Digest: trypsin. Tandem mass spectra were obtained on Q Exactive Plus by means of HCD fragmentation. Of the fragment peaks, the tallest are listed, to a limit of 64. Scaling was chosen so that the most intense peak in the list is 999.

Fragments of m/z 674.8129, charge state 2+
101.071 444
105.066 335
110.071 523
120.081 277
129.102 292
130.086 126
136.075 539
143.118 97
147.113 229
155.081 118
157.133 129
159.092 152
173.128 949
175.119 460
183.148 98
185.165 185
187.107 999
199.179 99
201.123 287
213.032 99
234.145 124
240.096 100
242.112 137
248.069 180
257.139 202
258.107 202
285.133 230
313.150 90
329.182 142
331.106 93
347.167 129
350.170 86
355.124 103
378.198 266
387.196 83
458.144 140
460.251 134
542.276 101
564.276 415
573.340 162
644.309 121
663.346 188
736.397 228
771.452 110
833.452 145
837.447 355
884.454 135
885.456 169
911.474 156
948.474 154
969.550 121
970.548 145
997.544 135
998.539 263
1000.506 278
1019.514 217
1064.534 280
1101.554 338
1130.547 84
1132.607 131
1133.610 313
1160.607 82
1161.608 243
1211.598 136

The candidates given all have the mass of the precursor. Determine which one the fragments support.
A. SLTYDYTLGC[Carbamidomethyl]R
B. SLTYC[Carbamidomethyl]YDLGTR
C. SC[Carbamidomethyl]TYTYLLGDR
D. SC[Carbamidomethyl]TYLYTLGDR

C, SC[Carbamidomethyl]TYTYLLGDR.

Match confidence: 99%
What each peak is:
y1	175.12
y3	347.17
y4	460.25
y5	573.34
y6	736.40
y7	837.45
y8	1000.51
y9	1101.55
b2	248.07
y9-H2O(2+)	542.28
b3-H2O	331.11
immonium Y	136.08